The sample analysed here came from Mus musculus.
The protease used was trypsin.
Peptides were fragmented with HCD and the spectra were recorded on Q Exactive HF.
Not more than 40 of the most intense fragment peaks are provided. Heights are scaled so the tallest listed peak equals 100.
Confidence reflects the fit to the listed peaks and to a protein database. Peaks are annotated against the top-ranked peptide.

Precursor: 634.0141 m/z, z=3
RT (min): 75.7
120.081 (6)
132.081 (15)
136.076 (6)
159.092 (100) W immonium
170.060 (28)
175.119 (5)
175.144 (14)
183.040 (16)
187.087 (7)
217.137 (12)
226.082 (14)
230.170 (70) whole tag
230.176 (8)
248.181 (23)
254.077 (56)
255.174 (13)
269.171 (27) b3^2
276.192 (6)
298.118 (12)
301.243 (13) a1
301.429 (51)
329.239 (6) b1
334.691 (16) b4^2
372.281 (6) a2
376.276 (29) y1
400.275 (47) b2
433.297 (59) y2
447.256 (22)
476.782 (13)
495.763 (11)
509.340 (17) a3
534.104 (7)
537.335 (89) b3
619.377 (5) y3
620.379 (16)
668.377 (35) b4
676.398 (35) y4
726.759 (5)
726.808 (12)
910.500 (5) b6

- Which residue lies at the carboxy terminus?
  Lysine (K)

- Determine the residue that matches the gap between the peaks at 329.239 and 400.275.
  Peak-to-peak difference 71.036; matches alanine (A), residue mass 71.037.

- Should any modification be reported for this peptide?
  The answer is yes: a TMT 6/10/11-plex tag on the N-terminus and a TMT 6/10/11-plex tag on K12.

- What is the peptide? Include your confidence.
  (+229.16)-VAHMIEWQGWGK(+229.16)
ID confidence: very high, 99%
Alternative assignments: n/a